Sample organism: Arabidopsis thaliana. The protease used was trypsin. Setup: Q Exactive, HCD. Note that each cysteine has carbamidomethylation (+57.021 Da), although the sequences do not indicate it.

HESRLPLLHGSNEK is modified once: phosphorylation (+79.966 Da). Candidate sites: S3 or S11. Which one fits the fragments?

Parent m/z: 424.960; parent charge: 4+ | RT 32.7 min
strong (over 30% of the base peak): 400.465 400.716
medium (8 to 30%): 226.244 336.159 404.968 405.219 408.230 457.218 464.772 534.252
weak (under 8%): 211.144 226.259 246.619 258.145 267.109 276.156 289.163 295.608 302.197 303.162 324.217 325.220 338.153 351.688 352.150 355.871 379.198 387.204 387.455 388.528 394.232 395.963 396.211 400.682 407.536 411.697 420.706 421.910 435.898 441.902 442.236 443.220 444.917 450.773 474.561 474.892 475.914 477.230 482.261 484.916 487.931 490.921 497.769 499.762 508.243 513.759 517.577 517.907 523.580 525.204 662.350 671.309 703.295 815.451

Localized to S3: HES[Phospho]RLPLLHGSNEK. The observation of y6^2+ at 336.159, b7^2+ at 457.218 and y5 at 534.252 is consistent with S3 and inconsistent with S11.

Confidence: 0.99
Peak labels: 211.144 = int(LP) | 246.619 = b4-98^2+ | 258.145 = y2-18 | 267.109 = b2 | 276.156 = y2 | 295.608 = b4^2+ | 303.162 = b5-98^2+ | 336.159 = y6^2+ | 351.688 = b6-98^2+ | 352.150 = b5^2+ | 388.528 = b9^3+ | 400.465 = precursor-98^4+ | 400.716 = precursor-98^4+ 13C | 407.536 = b10^3+ | 408.230 = b7-98^2+ | 420.706 = precursor-17^4+ | 421.910 = y11^3+ | 457.218 = b7^2+ | 464.772 = b8-98^2+ | 474.561 = b12^3+ | 474.892 = b12^3+ 13C | 477.230 = y4 | 497.769 = y9^2+ | 513.759 = b8^2+ | 517.577 = b13^3+ | 517.907 = b13^3+ 13C | 534.252 = y5 | 662.350 = b12-98^2+ | 671.309 = y6 | 703.295 = b5 | 815.451 = b7-98